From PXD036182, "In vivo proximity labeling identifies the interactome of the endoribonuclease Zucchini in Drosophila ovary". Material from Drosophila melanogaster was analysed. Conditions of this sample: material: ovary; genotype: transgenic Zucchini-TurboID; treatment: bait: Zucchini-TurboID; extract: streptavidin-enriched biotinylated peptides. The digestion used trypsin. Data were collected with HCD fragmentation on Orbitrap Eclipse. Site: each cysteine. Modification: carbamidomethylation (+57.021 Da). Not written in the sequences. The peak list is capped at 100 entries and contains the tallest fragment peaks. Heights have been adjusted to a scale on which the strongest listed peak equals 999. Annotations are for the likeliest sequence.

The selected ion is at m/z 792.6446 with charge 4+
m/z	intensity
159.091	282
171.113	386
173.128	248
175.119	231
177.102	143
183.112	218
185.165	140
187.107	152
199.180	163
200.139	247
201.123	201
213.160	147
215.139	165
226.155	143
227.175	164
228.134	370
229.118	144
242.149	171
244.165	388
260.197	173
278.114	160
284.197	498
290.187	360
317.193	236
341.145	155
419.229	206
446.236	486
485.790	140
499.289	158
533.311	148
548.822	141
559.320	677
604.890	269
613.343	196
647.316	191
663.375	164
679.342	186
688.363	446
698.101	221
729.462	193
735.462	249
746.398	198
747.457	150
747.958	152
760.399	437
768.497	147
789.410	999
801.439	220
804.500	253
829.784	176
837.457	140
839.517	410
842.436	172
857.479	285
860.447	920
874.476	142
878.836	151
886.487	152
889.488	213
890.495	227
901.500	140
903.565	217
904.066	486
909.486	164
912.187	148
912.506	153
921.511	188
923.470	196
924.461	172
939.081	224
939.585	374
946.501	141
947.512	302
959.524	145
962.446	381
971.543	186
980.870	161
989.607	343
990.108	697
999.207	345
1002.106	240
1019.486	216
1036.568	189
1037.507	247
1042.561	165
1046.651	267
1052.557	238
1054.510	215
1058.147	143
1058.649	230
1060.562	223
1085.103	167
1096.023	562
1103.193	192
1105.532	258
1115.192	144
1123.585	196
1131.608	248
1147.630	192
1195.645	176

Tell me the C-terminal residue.
The residue is arginine (R).

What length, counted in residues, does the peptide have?
Length: 28 residues.

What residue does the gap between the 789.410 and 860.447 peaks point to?
The peaks are 71.037 apart, matching alanine (A) with residue mass 71.037.

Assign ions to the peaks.
175.119 = y1, 317.193 = y3, 446.236 = y4, 559.320 = y5, 647.316 = b6, 688.363 = y6, 746.398 = y14-H2O 2+, 760.399 = b7, 789.410 = y7, 842.436 = y8-H2O, 860.447 = y8, 923.470 = b8, 959.524 = y9, 962.446 = b16 2+, 1019.486 = b9-H2O, 1037.507 = b9, 1042.561 = y10-H2O, 1054.510 = b18 2+, 1060.562 = y10, 1096.023 = b19-H2O 2+, 1131.608 = y11

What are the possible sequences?
1. KQFGDAIYNFQSMQHQIATVATEIEAAR (confidence 0.99)

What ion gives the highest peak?
m/z 789.410, ion y7, the last 7 residues (TEIEAAR), charge 1+.

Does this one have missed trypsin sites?
1, C-terminal to K1.